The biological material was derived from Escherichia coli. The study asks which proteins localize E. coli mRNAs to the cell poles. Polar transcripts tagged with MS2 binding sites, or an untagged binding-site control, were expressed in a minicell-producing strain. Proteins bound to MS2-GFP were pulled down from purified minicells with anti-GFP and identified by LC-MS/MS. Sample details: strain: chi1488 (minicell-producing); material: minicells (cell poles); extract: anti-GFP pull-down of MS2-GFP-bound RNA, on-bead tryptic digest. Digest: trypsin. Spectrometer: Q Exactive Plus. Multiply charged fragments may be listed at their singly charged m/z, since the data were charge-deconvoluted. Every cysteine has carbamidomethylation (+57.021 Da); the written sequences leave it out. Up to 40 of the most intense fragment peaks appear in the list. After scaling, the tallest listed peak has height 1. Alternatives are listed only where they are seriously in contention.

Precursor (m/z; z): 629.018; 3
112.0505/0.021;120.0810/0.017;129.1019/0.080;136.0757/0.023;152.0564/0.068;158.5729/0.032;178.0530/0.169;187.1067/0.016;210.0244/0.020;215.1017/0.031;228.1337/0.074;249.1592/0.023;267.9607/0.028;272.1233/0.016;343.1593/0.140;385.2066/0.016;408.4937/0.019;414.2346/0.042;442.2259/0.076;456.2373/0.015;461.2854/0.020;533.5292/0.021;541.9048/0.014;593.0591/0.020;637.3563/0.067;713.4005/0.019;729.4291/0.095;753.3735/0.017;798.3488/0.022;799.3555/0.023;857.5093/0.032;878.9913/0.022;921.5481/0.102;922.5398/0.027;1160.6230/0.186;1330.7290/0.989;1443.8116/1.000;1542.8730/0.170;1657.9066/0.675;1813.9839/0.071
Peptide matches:
* AGVDVLGISTDKPEKLSR, 99%
Molecular formula: C81H141N23O28 | Calculated mass: 1884.0316 Da | Cleavages seen: 10 of 17 | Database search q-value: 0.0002 | From protein: Putative peroxiredoxin bcp (bcp, P0AE54) | Location: 63-80 | Species: Escherichia coli | Neutral mass: 1884.032 Da | Residues whose order the peaks leave open: S9-D11, P13-R18
Assignments: 187.1067 internal VD-CO, 215.1017 internal VD, 228.1337 b3, 272.1233 internal GVD, 343.1593 b4, 385.2066 internal DVLG, 414.2346 a5, 442.2259 b5, 637.3563 y11++, 713.4005 y13-H2O++, 729.4291 y6, 857.5093 y7, 878.9913 y16++, 1160.6230 y10, 1330.7290 y12, 1443.8116 y13, 1542.8730 y14, 1657.9066 y15, 1813.9839 y17